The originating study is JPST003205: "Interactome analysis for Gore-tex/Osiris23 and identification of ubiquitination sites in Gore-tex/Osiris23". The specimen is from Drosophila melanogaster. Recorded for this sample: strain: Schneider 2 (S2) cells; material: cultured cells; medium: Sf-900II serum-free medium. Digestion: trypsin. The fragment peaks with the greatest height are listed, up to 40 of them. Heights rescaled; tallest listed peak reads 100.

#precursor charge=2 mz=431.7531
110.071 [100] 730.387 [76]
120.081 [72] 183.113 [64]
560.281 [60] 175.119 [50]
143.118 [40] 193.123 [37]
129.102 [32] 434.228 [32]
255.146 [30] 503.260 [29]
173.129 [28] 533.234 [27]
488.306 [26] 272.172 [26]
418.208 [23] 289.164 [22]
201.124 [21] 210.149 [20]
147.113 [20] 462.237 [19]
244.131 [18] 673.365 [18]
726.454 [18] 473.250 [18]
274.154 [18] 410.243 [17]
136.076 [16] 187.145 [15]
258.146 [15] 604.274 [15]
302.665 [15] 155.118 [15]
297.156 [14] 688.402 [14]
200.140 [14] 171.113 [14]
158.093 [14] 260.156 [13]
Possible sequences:
* LSSVISTR, probability 0.80
Measured neutral mass: 861.492 Da
What each peak is: 175.119: y1, 201.124: b2, 158.093: y1-NH3, 183.113: b2-H2O, 173.129: a2, 260.156: a3